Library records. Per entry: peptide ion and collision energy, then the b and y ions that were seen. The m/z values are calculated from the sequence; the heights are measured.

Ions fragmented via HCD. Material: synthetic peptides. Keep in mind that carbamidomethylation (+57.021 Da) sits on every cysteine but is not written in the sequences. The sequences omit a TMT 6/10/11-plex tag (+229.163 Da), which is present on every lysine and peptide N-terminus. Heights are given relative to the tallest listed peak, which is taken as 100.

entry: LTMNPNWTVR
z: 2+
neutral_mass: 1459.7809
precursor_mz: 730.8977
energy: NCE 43
mzs: [175.1190,274.1874,338.1823,343.2543,375.2350,444.3019,509.2504,561.3143,575.3424,675.3573,689.3854,772.4100,786.4381,886.4530,900.4811,1017.4935,1086.5604,1118.5411,1187.6080,1286.6765]
intensities: [100,18,2,68,13,61,1,13,43,3,91,27,6,9,25,9,2,21,3,5]
label: ["y1+","y2+","y5++","b1+","y3+","b2+","y8++","y4+","b3+","y5+","b4+","y6+","b5+","y7+","b6+","y8+","b7+","y9+","b8+","b9+"]

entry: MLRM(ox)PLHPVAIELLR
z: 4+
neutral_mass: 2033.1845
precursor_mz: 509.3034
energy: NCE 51
mzs: [175.1190,288.2030,315.7016,361.2107,389.2193,401.2871,437.7457,474.2948,494.2877,530.3297,562.8171,630.3959,643.4138,696.3963,714.4509,813.5193,874.4840,910.5720,987.5681]
intensities: [100,14,41,30,18,30,7,20,11,27,9,7,16,23,57,18,2,9,2]
label: ["y1+","y2+","b3++","b1+","b4++","y3+","b5++","b2+","b6++","y4+","b7++","b3+","y5+","b10++","y6+","y7+","b5+","y8+","b6+"]

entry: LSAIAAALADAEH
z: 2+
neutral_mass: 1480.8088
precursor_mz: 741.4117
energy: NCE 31
mzs: [156.0768,285.1194,356.1565,430.2863,471.1834,501.3234,542.2205,614.4075,655.3046,685.4446,726.3417,756.4817,797.3788,827.5188,868.4159,940.6029,1011.6400,1052.5371,1126.6670,1139.5691,1197.7041,1326.7467]
intensities: [100,18,18,4,12,8,10,16,5,18,3,25,3,41,3,17,11,1,21,3,11,27]
label: ["y1+","y2+","y3+","b2+","y4+","b3+","y5+","b4+","y6+","b5+","y7+","b6+","y8+","b7+","y9+","b8+","b9+","y11+","b10+","y12+","b11+","b12+"]

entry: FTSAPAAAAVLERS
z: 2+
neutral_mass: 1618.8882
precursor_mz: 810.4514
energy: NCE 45
mzs: [262.1510,377.2386,391.1936,478.2863,504.2776,565.3184,603.3461,636.3555,674.3832,733.4082,745.4203,804.4453,816.4574,875.4824,887.4945,946.5195,984.5472,1017.5566,1055.5844,1116.6251,1142.6165,1243.6641]
intensities: [51,76,10,48,9,57,6,100,6,4,5,36,4,20,3,14,16,9,9,2,4,5]
label: ["y2+","b1+","y3+","b2+","y4+","b3+","y5+","b4+","y6+","b5+","y7+","b6+","y8+","b7+","y9+","b8+","y10+","b9+","y11+","b10+","y12+","y13+"]